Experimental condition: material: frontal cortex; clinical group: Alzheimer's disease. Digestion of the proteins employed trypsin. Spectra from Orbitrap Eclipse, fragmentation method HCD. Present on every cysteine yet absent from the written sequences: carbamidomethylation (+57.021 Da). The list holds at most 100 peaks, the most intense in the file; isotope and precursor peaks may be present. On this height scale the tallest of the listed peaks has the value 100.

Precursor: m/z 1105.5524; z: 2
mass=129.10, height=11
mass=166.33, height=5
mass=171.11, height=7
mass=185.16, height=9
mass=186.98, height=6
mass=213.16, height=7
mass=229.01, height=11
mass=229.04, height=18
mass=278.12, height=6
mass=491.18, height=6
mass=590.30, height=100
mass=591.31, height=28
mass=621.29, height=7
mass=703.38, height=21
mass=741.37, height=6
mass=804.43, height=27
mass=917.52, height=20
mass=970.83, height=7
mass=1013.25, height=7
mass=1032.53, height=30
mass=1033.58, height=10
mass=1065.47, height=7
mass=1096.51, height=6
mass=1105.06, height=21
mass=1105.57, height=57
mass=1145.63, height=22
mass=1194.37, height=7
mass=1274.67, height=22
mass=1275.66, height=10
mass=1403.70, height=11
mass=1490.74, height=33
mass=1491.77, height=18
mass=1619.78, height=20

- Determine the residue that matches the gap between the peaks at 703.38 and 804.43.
  The gap comes to 101.05. The residue that fits is threonine (T), residue mass 101.05.

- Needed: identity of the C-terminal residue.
  R, that is, arginine.

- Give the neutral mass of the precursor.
  2209.090 Da, where the mass equals 2 times (m/z − 1.00728).

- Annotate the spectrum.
  590.30 y5+, 1490.74 y13+, 1032.53 y9+, 591.31 y5+ 13C, 804.43 y7+, 1145.63 y10+, 1274.67 y11+, 703.38 y6+, 1619.78 y14+, 917.52 y8+, 1403.70 y12+, 1275.66 y11+ 13C, 185.16 a2+, 1065.47 b9+, 213.16 b2+

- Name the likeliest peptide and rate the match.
  VLTNYESEELDLTLPGNFR - 99%

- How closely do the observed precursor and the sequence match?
  The calculated m/z is 1105.5524, so the error is 0.0 ppm.

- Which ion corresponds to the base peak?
  m/z 590.30 represents y5+, namely the last 5 residues (PGNFR), charge 1+.